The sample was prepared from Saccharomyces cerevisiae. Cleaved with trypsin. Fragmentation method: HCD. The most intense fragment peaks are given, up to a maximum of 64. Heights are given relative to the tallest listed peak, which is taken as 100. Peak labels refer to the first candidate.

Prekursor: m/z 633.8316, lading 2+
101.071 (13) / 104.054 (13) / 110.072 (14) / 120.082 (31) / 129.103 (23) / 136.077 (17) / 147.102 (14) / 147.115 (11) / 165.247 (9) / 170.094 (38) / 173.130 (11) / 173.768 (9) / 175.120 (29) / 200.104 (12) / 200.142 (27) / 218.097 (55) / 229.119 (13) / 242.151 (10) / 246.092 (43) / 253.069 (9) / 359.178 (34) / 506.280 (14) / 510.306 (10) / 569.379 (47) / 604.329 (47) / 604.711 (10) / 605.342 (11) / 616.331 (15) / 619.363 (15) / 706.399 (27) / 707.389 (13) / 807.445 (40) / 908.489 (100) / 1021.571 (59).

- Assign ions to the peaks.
  175.12,y1
506.28,y4
619.36,y5
706.40,y6
807.45,y7
908.49,y8
1021.57,y9
246.09,b2
359.18,b3
218.10,a2
104.05,immonium M

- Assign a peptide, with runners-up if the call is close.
  NMLTTSLMSIR
Est. probability: 0.99

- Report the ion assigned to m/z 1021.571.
  The annotation at m/z 1021.571 is y9, which stands for the last 9 residues (LTTSLMSIR), charge 1+.

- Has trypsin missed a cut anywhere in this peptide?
  None present.